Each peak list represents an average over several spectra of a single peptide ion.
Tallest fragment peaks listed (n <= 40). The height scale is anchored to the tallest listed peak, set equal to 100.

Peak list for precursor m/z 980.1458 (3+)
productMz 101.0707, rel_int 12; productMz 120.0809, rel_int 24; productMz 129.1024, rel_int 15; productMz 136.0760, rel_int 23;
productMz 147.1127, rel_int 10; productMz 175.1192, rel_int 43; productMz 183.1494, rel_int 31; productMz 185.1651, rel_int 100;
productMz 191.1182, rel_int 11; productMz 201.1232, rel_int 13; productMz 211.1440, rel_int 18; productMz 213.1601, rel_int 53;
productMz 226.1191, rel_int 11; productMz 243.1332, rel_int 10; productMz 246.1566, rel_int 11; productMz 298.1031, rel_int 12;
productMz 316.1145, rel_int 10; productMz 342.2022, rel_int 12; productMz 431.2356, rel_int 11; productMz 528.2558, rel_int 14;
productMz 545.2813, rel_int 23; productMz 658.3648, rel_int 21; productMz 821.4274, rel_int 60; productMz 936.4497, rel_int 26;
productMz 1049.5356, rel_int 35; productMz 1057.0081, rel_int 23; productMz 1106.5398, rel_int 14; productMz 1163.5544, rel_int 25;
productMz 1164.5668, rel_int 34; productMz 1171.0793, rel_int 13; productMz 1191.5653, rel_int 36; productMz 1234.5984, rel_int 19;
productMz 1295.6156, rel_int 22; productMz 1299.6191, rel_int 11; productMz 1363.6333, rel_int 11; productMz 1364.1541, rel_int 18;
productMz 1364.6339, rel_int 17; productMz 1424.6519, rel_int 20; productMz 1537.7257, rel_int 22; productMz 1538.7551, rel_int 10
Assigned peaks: {"175.1192": "y1 +R", "246.1566": "y2 +A", "431.2356": "y4 +AN", "545.2813": "y5 +N", "658.3648": "y6 +L", "821.4274": "y7 +Y", "936.4497": "y8 +D", "1049.5356": "y9 +L", "1164.5668": "y10 +D", "1295.6156": "y11 +M", "1057.0081": "y19^2", "1106.5398": "y20^2 +V", "1234.5984": "y23^2 +GAQ", "1363.6333": "y25^2 +EE", "213.1601": "b2 +LV", "342.2022": "b3 +E", "185.1651": "a2", "183.1494": "int PI-CO", "211.1440": "int PI", "226.1191": "int QP", "298.1031": "int EEG-H2O", "316.1145": "int EEG", "101.0707": "imm Q", "136.0760": "imm Y", "1364.1541": "y25^2 13C", "1364.6339": "y25^2 13C2"}
Interpretation: LVEEGAQVSAGQPILEMDLDYLNANAR with a sodium ion in place of a proton (+21.982 Da); the site is not settled (confidence 0.99)
From protein: PTS system N-acetylglucosamine-specific EIICBA component (nagE, P09323)
Residues: 585-611
Organism: Escherichia coli

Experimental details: This sample is of Escherichia coli origin. Precursor fragmentation: HCD.